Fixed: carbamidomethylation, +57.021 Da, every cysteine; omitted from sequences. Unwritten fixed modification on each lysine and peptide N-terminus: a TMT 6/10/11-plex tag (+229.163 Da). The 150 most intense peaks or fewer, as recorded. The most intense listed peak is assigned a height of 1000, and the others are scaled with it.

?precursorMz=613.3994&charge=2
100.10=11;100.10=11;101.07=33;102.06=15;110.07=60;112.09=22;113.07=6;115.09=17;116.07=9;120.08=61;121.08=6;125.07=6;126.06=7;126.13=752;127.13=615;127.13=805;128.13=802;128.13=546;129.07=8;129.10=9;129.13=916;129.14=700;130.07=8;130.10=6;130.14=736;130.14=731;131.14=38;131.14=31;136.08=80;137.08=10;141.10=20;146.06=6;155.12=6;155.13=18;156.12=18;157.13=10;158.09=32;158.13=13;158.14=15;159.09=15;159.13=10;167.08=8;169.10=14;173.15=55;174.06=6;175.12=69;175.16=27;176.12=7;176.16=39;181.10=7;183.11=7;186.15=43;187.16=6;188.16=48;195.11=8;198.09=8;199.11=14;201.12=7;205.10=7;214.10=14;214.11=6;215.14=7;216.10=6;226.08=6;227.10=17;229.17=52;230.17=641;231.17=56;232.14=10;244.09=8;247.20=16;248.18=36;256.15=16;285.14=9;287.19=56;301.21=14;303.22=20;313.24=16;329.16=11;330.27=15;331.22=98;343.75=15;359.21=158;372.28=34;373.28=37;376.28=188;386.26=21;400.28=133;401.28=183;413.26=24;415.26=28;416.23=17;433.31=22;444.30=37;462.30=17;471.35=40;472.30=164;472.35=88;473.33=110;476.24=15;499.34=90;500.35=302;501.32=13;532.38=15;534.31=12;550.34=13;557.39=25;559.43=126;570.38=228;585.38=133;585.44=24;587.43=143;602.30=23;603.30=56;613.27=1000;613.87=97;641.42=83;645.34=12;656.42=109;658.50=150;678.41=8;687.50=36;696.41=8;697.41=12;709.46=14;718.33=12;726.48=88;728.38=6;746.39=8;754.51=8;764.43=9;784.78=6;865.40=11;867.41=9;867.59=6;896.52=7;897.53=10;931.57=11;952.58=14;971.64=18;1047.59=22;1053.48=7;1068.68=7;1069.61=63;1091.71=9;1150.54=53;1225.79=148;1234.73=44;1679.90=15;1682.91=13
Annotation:
ion	m/z
y1	376.28
y2	473.33
y3	570.38
y4	641.42
y5	754.51
y6	867.59
b1	359.21
b2	472.30
b3	585.38
b4	656.42
a1	331.22
a2	444.30
a3	557.39
parent	1225.79
immonium E	102.06
tag ion	230.17
reporter	126.13
reporter	127.13
reporter	127.13
reporter	128.13
reporter	128.13
reporter	129.13
reporter	129.14
reporter	130.14
reporter	130.14
reporter	131.14
reporter	131.14
tag ion 13C	231.17
Peptide: ELIAPPK
Certainty: 99%
Modified residues: only the fixed ones
Formula: C52[13C]8H102N10[15N]2O14
Calculated monoisotopic mass: 1224.7848 Da
Cleavages seen: 6 of 6
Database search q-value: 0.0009
From protein: Probable helicase with zinc finger domain (HELZ, P42694)
Protein positions: 1829-1835
Protein's organism: Homo sapiens
Neutral mass: 1224.784 Da
Residues whose order the peaks leave open: none

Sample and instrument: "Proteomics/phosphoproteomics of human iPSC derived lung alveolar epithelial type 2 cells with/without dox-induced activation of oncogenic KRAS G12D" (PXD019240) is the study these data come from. The sample was sourced from Homo sapiens. Recorded for this sample: strain: iPSC line with NKX2-1 GFP and SFTPC tdTomato reporters; material: iPSC-derived alveolar epithelial type 2 cells; genotype: doxycycline-inducible KRAS G12D in AAVS1; extract: whole proteome; tmt mix: doxycycline vs vehicle. Digested with trypsin. Acquired on Q Exactive HF-X. Processing: isotope clusters collapsed and converted to charge 1; other peaks left as measured.